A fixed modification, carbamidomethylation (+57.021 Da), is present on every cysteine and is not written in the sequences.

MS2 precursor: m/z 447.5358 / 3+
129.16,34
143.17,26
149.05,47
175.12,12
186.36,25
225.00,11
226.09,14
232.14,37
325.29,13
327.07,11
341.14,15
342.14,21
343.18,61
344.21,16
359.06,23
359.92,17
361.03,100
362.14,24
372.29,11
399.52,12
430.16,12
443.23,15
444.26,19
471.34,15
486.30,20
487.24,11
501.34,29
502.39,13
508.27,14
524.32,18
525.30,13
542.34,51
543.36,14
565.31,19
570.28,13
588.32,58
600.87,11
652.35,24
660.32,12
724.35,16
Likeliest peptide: KNVEAM[+15.9949]SGM[+15.9949]EGR
Confidence: very high
Other contenders: nothing close
PTMs: oxidation on M6 and oxidation on M9
Molecular formula: C51H89N17O21S2
Calculated mass: 1339.5860 Da
Mass error: -0.3 ppm
Explained intensity: 42%
Backbone bonds with an ion: 8 of 11
Source protein: Troponin I, slow skeletal muscle (Tnni1, Q9WUZ5)
Taxon: Mus musculus
Order not shown by the fragments: K1-E4
Fragment matches: 175.12 (y1) | 232.14 (y2) | 343.18 (y3-H2O) | 361.03 (y3) | 362.14 (y3 iso1) | 471.34 (b4) | 508.27 (y4) | 524.32 (b5-H2O) | 542.34 (b5) | 543.36 (b5 iso1) | 565.31 (y5) | 652.35 (y6)

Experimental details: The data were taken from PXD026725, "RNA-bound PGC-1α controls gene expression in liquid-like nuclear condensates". The sample was taken from Mus musculus. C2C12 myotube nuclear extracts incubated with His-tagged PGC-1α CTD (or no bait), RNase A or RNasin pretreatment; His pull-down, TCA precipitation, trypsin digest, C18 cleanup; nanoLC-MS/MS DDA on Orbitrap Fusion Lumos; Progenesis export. Digestion protease: trypsin. The fragment scans are low resolution (about ±0.5 m/z).